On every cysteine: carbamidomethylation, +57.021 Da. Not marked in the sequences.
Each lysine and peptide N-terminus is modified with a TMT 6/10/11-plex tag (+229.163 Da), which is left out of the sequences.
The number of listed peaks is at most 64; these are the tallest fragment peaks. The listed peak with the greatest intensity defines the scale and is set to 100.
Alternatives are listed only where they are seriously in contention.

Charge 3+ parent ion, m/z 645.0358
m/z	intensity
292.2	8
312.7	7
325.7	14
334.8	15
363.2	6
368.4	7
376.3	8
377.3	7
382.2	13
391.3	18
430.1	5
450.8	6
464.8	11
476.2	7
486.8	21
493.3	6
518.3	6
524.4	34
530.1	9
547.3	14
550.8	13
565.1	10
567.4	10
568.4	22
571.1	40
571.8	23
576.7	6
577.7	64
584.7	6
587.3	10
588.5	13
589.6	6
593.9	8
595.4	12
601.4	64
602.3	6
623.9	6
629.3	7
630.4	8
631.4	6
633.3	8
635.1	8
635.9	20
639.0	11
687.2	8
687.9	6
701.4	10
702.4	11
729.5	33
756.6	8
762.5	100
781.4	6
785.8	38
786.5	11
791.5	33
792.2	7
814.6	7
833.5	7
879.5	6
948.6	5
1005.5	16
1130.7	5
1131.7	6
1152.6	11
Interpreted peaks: b12+++ at 601.4, b11+++ at 577.7, b10++ at 785.8, b10+++ at 524.4, b9++ at 729.5, b9+++ at 486.8, b5++ at 391.3, y7 at 1005.5, b4++ at 334.8, b8++ at 550.8, b6++ at 464.8, precursor-H2O+++ at 639.0, y8 at 1152.6, b3 at 567.4, y9++ at 633.3, y5 at 833.5, y4 at 476.2, b7++ at 493.3, b5 at 781.4, y3 at 363.2, b2 at 430.1, y6 at 948.6
Matches:
1. SIHTLFGDKLCAI: 99%
Molecular formula: C82[13C]8H147N19[15N]2O23S; Theoretical neutral mass: 1932.0908 Da; Specificity: one end was not made by the enzyme

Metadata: Sample: Rattus norvegicus. Sample conditions: strain: Han Wistar (RjHan:WI); time: 12 weeks on diet; diet: CDAA and CSAA animals mixed in one TMT plex. Cleaved with trypsin. Fragmentation: CID; instrument: Orbitrap Fusion Lumos. The fragment scans are low resolution (about ±0.5 m/z).